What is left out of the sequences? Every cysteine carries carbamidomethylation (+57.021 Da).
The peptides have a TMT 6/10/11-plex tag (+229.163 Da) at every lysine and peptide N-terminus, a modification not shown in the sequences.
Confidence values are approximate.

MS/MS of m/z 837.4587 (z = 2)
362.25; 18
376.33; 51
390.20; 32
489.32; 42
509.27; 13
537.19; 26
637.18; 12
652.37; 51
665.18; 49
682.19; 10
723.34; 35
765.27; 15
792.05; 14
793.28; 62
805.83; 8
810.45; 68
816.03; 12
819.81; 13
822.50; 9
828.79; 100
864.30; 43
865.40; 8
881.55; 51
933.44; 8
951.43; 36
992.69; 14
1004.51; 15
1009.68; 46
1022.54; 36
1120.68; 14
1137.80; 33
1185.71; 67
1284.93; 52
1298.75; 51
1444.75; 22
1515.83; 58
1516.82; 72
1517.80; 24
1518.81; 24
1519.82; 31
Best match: CFQQASAYLK (0.99)
Elemental formula: C70[13C]8H122N16[15N]2O20S
Monoisotopic mass: 1672.9013 Da
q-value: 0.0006
Identified fragments: 376.33 [y1], 489.32 [y2], 652.37 [y3], 723.34 [y4], 810.45 [y5], 881.55 [y6], 1009.68 [y7], 1137.80 [y8], 1284.93 [y9], 390.20 [b1], 537.19 [b2], 665.18 [b3], 793.28 [b4], 864.30 [b5], 951.43 [b6], 1022.54 [b7], 1185.71 [b8], 1298.75 [b9], 992.69 [y7-17], 1120.68 [y8-17], 933.44 [b6-18], 1004.51 [b7-18], 362.25 [a1], 509.27 [a2], 637.18 [a3], 765.27 [a4], 828.79 [prec-18^2], 865.40 [b5 isotope]

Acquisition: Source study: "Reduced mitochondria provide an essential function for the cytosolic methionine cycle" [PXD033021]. Sample organism: Paratrimastix pyriformis. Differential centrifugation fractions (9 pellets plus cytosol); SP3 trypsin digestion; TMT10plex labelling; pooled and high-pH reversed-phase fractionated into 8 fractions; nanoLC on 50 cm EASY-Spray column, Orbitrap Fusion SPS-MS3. Experimental condition: material: cells; tmt channels: differential centrifugation subcellular fractions (LOPIT). Proteolysis was carried out with trypsin. Acquired on Orbitrap Fusion with CID. The fragment scans are low resolution (about ±0.5 m/z).